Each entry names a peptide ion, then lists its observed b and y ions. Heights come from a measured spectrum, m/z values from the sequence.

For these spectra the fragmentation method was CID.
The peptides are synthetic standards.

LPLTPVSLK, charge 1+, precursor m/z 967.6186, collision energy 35
347.229[10.0] (y3)
425.276[7.0] (b4)
446.297[2.0] (y4)
543.350[100.0] (y5)
621.397[13.0] (b6)
644.398[42.0] (y6)
708.429[12.0] (b7)
757.482[14.0] (y7)
821.513[22.0] (b8)
854.535[18.0] (y8)

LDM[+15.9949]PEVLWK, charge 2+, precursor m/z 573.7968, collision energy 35
229.118[4.0] (b2)
333.192[14.0] (y2)
376.154[20.0] (b3)
446.276[18.0] (y3)
459.741[49.0] (y7(2+))
473.206[1.0] (b4)
517.255[10.0] (y8(2+))
545.345[9.0] (y4)
602.249[2.0] (b5)
674.387[3.0] (y5)
701.317[11.0] (b6)
771.440[100.0] (y6)
814.401[10.0] (b7)
918.475[17.0] (y7)
1000.481[7.0] (b8)
1033.502[5.0] (y8)

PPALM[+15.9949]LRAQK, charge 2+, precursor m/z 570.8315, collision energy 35
379.234[4.8] (b4)
473.779[14.3] (y8(2+))
497.779[38.1] (b9(2+))
522.305[100.0] (y9(2+))
526.269[9.5] (b5)
615.394[9.5] (y5)
762.429[9.5] (y6)
875.513[4.8] (y7)
946.550[9.5] (y8)
994.550[4.8] (b9)
1043.603[9.5] (y9)

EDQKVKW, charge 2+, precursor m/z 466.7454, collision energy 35
205.097[100.0] (y1)
333.192[42.8] (y2)
344.711[71.4] (y5(2+))
373.135[28.6] (b3)
402.224[28.6] (y6(2+))
432.261[28.6] (y3)
560.355[14.3] (y4)
600.299[28.6] (b5)
688.414[14.3] (y5)
728.394[71.4] (b6)

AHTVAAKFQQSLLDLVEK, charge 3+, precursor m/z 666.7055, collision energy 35
209.103[18.2] (b2)
276.155[1.8] (y2)
310.151[5.5] (b3)
480.257[1.8] (b5)
488.308[14.6] (y4)
522.800[3.6] (y9(2+))
551.294[3.6] (b6)
585.307[3.6] (b11(2+))
586.830[1.8] (y10(2+))
603.335[5.5] (y5)
641.849[5.5] (b12(2+))
716.419[7.3] (y6)
724.411[5.5] (y12(2+))
755.904[3.6] (b14(2+))
759.930[7.3] (y13(2+))
795.448[27.3] (y14(2+))
812.446[1.8] (b15(2+))
829.503[5.5] (y7)
844.983[61.8] (y15(2+))
861.981[3.6] (b16(2+))
895.507[100.0] (y16(2+))
916.535[16.4] (y8)
1044.594[1.8] (y9)

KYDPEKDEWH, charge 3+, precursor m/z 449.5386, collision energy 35
156.077[3.0] (y1)
342.156[5.0] (y2)
357.664[3.0] (y5(2+))
407.193[22.0] (b3)
438.709[2.0] (b7(2+))
471.199[100.0] (y3)
503.230[3.0] (b8(2+))
528.225[3.0] (y8(2+))
586.226[4.0] (y4)
596.269[2.0] (b9(2+))
609.757[15.0] (y9(2+))
633.288[2.0] (b5)
714.321[3.0] (y5)

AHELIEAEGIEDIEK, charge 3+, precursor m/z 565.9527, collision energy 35
276.155[7.0] (y2)
338.146[1.0] (b3)
347.182[4.0] (b6(2+))
373.700[13.0] (y6(2+))
382.701[23.0] (b7(2+))
389.239[3.0] (y3)
402.211[21.0] (y7(2+))
447.222[90.0] (b8(2+))
451.230[6.0] (b4)
466.732[27.0] (y8(2+))
475.733[50.0] (b9(2+))
502.251[27.0] (y9(2+))
504.266[25.0] (y4)
532.275[63.0] (b10(2+))
596.796[31.0] (b11(2+))
623.314[2.0] (y11(2+))
633.309[98.0] (y5)
654.309[11.0] (b12(2+))
693.357[31.0] (b6)
710.851[17.0] (b13(2+))
744.377[1.0] (y13(2+))
746.393[35.0] (y6)
764.394[24.0] (b7)
775.373[59.0] (b14(2+))
803.415[100.0] (y7)
893.436[15.0] (b8)
932.457[13.0] (y8)
950.458[26.0] (b9)
1003.494[3.0] (y9)

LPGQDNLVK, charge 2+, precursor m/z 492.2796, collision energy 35
147.113[2.0] (y1)
211.144[3.0] (b2)
246.181[2.0] (y2)
435.738[100.0] (y8(2+))
473.308[7.0] (y4)
511.251[4.0] (b5)
588.335[5.0] (y5)
625.294[2.0] (b6)
716.394[2.0] (y6)
738.378[3.0] (b7)
773.415[25.0] (y7)
837.446[5.0] (b8)
870.468[8.0] (y8)

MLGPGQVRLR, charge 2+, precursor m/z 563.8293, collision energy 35
175.119[16.9] (y1)
245.132[10.8] (b2)
288.203[15.7] (y2)
302.153[10.8] (b3)
336.219[2.4] (y5(2+))
364.730[16.9] (y6(2+))
399.206[2.4] (b4)
413.256[36.1] (y7(2+))
441.767[100.0] (y8(2+))
444.304[7.2] (y3)
456.228[9.6] (b5)
476.773[3.6] (b9(2+))
498.309[33.7] (y9(2+))
543.373[12.0] (y4)
584.286[2.4] (b6)
671.431[4.8] (y5)
683.354[3.6] (b7)
728.453[3.6] (y6)
825.505[7.2] (y7)
839.456[18.1] (b8)
882.527[19.3] (y8)
952.540[34.9] (b9)
995.611[1.2] (y9)